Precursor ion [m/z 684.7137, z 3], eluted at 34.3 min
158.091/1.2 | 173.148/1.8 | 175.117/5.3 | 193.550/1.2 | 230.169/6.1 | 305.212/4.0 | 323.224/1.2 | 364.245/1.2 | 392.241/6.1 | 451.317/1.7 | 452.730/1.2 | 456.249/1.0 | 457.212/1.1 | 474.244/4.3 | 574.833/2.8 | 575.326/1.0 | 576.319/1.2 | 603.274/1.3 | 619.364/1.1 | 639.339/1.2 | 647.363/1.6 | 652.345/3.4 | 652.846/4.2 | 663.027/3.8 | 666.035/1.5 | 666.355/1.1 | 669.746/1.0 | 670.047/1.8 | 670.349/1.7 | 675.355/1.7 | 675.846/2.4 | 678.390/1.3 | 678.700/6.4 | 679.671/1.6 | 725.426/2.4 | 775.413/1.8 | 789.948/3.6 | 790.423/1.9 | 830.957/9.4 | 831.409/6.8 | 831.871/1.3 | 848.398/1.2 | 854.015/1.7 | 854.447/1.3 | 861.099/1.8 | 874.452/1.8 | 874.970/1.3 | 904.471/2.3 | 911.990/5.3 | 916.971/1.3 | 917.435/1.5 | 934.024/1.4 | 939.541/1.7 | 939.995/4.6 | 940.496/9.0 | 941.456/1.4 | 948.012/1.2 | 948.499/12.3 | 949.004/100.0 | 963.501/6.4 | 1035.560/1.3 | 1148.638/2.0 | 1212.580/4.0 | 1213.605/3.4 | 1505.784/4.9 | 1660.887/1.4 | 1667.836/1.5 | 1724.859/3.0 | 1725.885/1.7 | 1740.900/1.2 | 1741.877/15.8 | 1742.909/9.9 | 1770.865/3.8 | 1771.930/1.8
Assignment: (tmtpro)-SPSAQELK(tmtpro)EQGNR
Match confidence: moderate, 65%
Could also be: (tmtpro)-SPSAQEIK(tmtpro)EQGNR (very low, 30%)
Leucine and isoleucine cannot be told apart here.
Neutral mass: 2051.119 Da
Assignments (first sequence): 175.117: y1 | 474.244: y4 | 603.274: y5 | 1035.560: y6 | 574.833: y7^2+ | 1660.887: y12 | 830.957: y12^2+ | 392.241: b1 | 576.319: b3 | 647.363: b4 | 775.413: b5 | 904.471: b6 | 725.426: b8^2+ | 789.948: b9^2+ | 158.091: y1-NH3 | 457.212: y4-NH3 | 364.245: a1 | 678.700: parent-H2O^3+ | 305.212: tag ion

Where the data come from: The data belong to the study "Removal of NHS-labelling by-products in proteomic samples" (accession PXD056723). The study's record names Homo sapiens and Bos taurus. The sample: strain: Expi293; material: cell line tryptic peptides; treatment: Tris quench. Digestion protease: trypsin. Which instrument and fragmentation? Orbitrap Ascend and HCD.